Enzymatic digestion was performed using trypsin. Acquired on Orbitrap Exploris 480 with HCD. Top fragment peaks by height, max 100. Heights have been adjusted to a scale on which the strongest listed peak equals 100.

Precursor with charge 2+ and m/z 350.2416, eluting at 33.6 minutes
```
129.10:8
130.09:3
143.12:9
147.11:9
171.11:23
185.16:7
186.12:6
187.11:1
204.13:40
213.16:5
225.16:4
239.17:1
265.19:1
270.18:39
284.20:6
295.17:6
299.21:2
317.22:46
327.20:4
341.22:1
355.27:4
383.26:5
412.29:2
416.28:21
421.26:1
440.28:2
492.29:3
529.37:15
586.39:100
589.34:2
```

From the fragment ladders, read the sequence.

Taking the precursor at m/z 350.2416 with its charge of 2+, we get a neutral mass of 698.469 Da.

With water plus a proton (19.018) as the starting point, the y ladder from the C-terminus reads:
y1 147.11: +128.09 = K
y2 204.13: +57.02 = G
y3 317.22: +113.09 = L/I
y4 416.28: +99.06 = V
y5 529.37: +113.09 = L/I
y6 586.39: +57.02 = G
From the end of the y ladder to the whole peptide (MH+): 113.09 = L/I

b ions: N-terminus first, starting mass one proton (1.007):
b2 171.11: +170.10 = maybe A + V, or G + L/I; order not shown
b3 284.20: +113.09 = L/I
b4 383.26: +99.06 = V
Beyond the last b ion, up to the whole peptide (MH+, less water): 298.21 = a gap of unknown composition

Record: peptide IGLVIGK, matched; mass 698.469 Da, calculated. Telling L from I takes more than these masses.

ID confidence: confident
Ions assigned: 586.39 -> y6+ | 317.22 -> y3+ | 204.13 -> y2+ | 270.18 -> internal-GLV | 171.11 -> b2+ | 416.28 -> y4+ | 529.37 -> y5+ | 143.12 -> a2+ | 147.11 -> y1+ | 129.10 -> y1-H2O+ | 185.16 -> internal-LV-CO | 186.12 -> y2-H2O+ | 284.20 -> b3+ | 383.26 -> b4+ | 213.16 -> internal-LV | 355.27 -> a4+ | 130.09 -> y1-NH3+ | 299.21 -> y3-H2O+ | 187.11 -> y2-NH3+ | 265.19 -> y5++